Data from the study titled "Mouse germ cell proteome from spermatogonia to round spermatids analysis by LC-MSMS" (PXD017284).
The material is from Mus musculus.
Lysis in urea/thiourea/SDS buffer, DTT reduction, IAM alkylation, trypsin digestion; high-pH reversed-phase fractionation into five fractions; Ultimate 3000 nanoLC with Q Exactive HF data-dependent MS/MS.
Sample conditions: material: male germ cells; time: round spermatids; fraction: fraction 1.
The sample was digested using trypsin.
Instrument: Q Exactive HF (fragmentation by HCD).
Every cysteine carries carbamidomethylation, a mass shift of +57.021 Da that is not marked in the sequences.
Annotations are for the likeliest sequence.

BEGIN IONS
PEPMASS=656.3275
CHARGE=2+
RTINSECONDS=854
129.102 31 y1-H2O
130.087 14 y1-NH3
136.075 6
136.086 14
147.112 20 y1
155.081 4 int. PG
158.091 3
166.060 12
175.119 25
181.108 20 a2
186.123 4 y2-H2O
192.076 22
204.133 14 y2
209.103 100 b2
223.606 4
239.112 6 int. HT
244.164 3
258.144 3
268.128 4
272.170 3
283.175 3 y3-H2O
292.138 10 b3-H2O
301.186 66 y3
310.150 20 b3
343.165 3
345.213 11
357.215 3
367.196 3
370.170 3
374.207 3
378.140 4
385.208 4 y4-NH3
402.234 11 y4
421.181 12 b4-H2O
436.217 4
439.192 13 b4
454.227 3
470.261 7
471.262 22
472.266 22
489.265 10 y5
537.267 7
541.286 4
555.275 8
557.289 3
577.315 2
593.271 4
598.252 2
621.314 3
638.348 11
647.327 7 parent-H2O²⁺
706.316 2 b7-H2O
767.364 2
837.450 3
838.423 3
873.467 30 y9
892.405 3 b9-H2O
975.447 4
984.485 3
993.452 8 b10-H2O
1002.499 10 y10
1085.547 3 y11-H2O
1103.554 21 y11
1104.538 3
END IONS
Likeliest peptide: AHTEPSTVSTPGK
How sure: 99%
Calculated mass: 1310.6466 Da
Intensity explained: 64%
Bonds covered: 8 of 12
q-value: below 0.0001
Measured neutral mass: 1310.640 Da